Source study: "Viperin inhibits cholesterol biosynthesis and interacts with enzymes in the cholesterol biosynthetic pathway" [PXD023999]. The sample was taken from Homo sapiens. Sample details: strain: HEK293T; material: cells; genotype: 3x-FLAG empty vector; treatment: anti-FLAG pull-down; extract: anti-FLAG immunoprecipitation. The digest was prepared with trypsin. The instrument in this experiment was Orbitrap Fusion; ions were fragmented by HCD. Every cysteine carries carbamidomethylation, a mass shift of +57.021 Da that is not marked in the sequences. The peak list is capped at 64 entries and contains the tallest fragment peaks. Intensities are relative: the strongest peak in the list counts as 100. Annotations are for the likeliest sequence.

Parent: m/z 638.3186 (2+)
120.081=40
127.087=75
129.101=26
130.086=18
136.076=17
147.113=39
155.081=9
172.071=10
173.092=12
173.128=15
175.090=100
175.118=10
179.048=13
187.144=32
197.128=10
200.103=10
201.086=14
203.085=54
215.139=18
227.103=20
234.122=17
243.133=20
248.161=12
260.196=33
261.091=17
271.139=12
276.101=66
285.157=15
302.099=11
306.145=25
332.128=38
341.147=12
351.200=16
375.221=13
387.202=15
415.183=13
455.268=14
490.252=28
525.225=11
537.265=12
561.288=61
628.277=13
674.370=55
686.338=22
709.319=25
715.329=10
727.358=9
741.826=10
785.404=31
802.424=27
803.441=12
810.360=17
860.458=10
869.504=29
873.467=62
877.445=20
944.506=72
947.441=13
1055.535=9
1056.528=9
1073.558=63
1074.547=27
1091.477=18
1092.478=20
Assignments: a2 at 175.09, y9 at 944.51, y10 at 1073.56, y8 at 873.47, y5 at 561.29, y6 at 674.37, b2 at 203.09, y1 at 147.11, b3 at 332.13, y2 at 260.20, y7-NH3 at 785.40, y4 at 490.25, y7 at 802.42, y1-H2O at 129.10, y1-NH3 at 130.09, int ME at 261.09, int EA at 201.09, y3 at 375.22, int LADD at 415.18, int AAQ at 271.14, int EA-CO at 173.09, int ADD at 302.10, int AQ at 200.10, y10-NH3 at 1056.53, y10-H2O at 1055.54
Likeliest peptide: AMEAAQLADDLK
Confidence: 99%
Mods: none; Calculated monoisotopic mass: 1274.6177 Da; Error: +3.9 ppm; Cleavages seen: 10 of 11; From protein: E3 ubiquitin-protein ligase BRE1A (RNF20, Q5VTR2); Residues: 837-848; Taxon: Homo sapiens; Neutral mass: 1274.623 Da